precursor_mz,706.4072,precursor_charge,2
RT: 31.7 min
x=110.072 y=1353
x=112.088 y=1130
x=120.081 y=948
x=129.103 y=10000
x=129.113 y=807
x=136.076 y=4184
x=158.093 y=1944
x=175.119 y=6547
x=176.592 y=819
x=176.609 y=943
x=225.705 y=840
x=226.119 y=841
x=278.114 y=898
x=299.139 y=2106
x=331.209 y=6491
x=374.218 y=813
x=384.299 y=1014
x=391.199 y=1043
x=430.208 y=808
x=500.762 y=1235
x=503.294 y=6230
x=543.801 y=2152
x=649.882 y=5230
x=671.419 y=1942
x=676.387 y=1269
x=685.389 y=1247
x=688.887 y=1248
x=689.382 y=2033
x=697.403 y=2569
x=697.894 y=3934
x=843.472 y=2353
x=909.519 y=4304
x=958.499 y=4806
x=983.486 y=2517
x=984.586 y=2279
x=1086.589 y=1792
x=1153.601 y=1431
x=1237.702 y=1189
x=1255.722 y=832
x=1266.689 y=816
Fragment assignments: 112.088: immonium R-NH3; 129.113: immonium R; 158.093: y1-NH3+; 175.119: y1+; 500.762: y9++; 503.294: y5+; 697.403: precursor-H2O++; 697.894: precursor-NH3++; 909.519: b8+; 983.486: y9-NH3+; 1153.601: y11-NH3+; 1237.702: b12+; 1266.689: y12-NH3+
Possible peptides:
#1 KLGLPREDALSGR (prob. 90%)
Matched intensity: 37%
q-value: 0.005
Order not fixed by the main ion series: K1-L4, P5-D8, A9-G12

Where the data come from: The sample comes from Streptomyces peucetius subsp. caesius. Enzymatic digestion was performed using trypsin. Recorded with HCD fragmentation (instrument: Q Exactive HF).